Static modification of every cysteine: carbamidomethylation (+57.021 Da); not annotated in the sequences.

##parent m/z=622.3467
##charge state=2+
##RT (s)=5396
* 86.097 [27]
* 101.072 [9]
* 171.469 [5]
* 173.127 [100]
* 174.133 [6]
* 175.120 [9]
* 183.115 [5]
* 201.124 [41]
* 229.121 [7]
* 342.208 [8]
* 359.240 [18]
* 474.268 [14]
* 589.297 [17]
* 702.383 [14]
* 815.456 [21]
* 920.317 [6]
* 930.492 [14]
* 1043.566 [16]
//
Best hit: TVLDLLDDLAR
Match confidence: 50%
Other possibilities: TVLDLLDDIAR - 50%
Mass alone cannot separate the I and L versions.
Ion assignments, assuming the first: 86.097 -> immonium L/I; 173.127 -> a(2); 175.120 -> y(1); 183.115 -> b(2)-18; 201.124 -> b(2); 229.121 -> LD internal; 359.240 -> y(3); 474.268 -> y(4); 589.297 -> y(5); 702.383 -> y(6); 815.456 -> y(7); 930.492 -> y(8); 1043.566 -> y(9)

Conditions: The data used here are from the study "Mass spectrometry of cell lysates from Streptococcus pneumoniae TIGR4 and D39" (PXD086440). Organisms in this study: Streptococcus pneumoniae TIGR4 and Streptococcus pneumoniae D39. Sample conditions: strain: TIGR4; genotype: wild type; material: cell lysate; extract: size-exclusion fractions 4-5, >10 kDa, SDS-PAGE band. Digestion: trypsin. Spectrometer: Q Exactive HF.